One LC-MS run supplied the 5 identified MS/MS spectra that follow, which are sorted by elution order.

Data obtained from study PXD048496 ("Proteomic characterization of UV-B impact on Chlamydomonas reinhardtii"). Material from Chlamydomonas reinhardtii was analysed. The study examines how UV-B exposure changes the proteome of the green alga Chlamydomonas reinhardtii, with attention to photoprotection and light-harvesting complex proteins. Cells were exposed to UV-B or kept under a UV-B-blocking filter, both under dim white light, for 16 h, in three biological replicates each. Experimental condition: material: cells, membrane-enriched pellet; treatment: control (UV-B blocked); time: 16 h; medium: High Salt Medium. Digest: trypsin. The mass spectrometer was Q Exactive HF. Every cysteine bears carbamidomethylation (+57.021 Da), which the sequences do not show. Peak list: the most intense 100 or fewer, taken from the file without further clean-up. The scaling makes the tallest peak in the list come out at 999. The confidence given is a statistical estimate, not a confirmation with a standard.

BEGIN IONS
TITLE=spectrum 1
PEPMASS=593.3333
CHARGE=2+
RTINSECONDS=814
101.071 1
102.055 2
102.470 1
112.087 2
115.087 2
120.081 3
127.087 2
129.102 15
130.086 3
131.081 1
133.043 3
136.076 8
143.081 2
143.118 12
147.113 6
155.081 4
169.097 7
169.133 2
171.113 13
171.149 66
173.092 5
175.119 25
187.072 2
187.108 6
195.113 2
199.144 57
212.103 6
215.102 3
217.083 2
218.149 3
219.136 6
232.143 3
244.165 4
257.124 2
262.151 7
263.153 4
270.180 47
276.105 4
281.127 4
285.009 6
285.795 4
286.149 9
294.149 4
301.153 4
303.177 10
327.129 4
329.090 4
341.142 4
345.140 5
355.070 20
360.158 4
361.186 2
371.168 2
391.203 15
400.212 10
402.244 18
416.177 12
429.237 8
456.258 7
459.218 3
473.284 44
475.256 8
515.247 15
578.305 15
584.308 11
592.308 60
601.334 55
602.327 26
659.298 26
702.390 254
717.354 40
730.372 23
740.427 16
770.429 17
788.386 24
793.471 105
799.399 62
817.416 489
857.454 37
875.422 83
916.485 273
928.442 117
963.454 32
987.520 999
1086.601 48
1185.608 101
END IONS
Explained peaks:
175.119 → y_1
303.177 → y_2
402.244 → y_3
473.284 → y_4
702.390 → y_6
817.416 → y_7
916.485 → y_8
987.520 → y_9
199.144 → b_2
270.180 → b_3
286.149 → y_2-NH3
456.258 → y_4-NH3
799.399 → y_7-H2O
171.149 → a_2
143.118 → int. VA-CO
171.113 → int. VA
187.108 → int. VD-CO
215.102 → int. VD
217.083 → int. DT
327.129 → int. DTQ-H2O
345.140 → int. DTQ
416.177 → int. DTQA
101.071 → imm Q
112.087 → imm R-NH3
Peptide: VVAVDTQAVQR [high, 99%]
Chemical formula: C50H88N16O17
Calculated monoisotopic mass: 1184.6513 Da

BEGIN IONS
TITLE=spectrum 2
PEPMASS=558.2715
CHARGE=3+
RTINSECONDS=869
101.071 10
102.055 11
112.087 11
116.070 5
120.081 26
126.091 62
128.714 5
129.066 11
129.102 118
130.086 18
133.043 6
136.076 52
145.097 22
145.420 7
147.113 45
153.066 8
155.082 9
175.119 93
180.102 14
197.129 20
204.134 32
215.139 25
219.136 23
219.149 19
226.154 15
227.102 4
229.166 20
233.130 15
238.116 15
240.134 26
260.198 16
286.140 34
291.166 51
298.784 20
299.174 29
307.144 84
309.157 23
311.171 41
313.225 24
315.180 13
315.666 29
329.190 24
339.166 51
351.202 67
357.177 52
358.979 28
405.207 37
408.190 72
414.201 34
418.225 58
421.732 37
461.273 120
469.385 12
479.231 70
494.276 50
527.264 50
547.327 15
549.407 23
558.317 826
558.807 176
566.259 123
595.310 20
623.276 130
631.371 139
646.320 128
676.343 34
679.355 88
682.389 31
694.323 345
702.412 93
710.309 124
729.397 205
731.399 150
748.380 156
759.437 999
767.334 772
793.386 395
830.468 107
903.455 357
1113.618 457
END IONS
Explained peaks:
147.113 → y_1
307.144 → y_2
408.190 → y_3
479.231 → y_4
566.259 → y_5
623.276 → y_6
710.309 → y_7
767.334 → y_8
694.323 → b_6
793.386 → b_7
129.102 → y_1-H2O
130.086 → y_1-NH3
729.397 → b_7-CH4SO
102.055 → imm E
120.081 → imm F
133.043 → imm C(cam)
Peptide: AAEKFM(ox)VIGSGSATCK [high, 99%]
Chemical formula: C70H117N19O24S2
Calculated monoisotopic mass: 1671.7960 Da

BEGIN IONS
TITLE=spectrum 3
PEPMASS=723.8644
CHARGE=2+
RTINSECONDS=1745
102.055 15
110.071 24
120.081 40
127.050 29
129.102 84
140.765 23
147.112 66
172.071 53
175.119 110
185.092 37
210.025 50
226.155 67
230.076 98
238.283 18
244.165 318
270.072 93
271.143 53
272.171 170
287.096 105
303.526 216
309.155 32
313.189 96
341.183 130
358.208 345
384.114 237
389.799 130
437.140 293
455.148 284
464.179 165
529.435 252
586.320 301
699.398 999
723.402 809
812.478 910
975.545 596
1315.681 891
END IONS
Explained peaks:
147.112 → y_1
244.165 → y_2
358.208 → y_3
586.320 → y_5
699.398 → y_6
812.478 → y_7
975.545 → y_8
172.071 → b_2
287.096 → b_3
129.102 → y_1-H2O
226.155 → y_2-H2O
341.183 → y_3-NH3
270.072 → b_3-NH3
384.114 → b_5-NH3
455.148 → b_6-NH3
230.076 → int. ND
102.055 → imm E
Peptide: GNDGGAYIIEVNPK [high, 99%]
Chemical formula: C63H99N17O22
Calculated monoisotopic mass: 1445.7151 Da

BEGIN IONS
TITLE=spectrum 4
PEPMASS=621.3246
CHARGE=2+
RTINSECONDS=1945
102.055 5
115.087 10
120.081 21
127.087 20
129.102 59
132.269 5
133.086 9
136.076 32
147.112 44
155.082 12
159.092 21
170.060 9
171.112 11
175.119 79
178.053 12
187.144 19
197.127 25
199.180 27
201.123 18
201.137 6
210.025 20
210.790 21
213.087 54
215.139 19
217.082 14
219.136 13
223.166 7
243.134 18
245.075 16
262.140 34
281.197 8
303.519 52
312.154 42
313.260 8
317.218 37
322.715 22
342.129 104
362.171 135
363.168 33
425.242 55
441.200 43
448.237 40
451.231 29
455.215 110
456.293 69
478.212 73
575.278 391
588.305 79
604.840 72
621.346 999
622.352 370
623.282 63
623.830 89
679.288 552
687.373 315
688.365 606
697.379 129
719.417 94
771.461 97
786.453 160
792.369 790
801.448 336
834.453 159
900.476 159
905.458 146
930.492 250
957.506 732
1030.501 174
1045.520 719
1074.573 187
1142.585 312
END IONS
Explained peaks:
175.119 → y_1
575.278 → y_5
688.365 → y_6
801.448 → y_7
930.492 → y_8
1045.520 → y_9
197.127 → b_2
312.154 → b_3
441.200 → b_4
342.129 → int. PDE
455.215 → int. PDEL
102.055 → imm E
Peptide: VPDELLAEAER [high, 99%]
Chemical formula: C53H88N14O20
Calculated monoisotopic mass: 1240.6299 Da

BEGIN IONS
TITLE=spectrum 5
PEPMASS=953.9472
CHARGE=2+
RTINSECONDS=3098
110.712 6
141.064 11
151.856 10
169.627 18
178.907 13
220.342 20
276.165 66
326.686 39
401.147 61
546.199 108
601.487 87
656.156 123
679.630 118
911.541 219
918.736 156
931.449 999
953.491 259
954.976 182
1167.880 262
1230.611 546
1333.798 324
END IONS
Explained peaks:
276.165 → y_2
931.449 → y_8
1230.611 → y_11
401.147 → b_4
546.199 → b_5-H2O
Peptide: (pyro)-QAMSYIDAIPAEDKDTR [fairly high, 90%]
Chemical formula: C81H127N21O30S
Calculated monoisotopic mass: 1905.8778 Da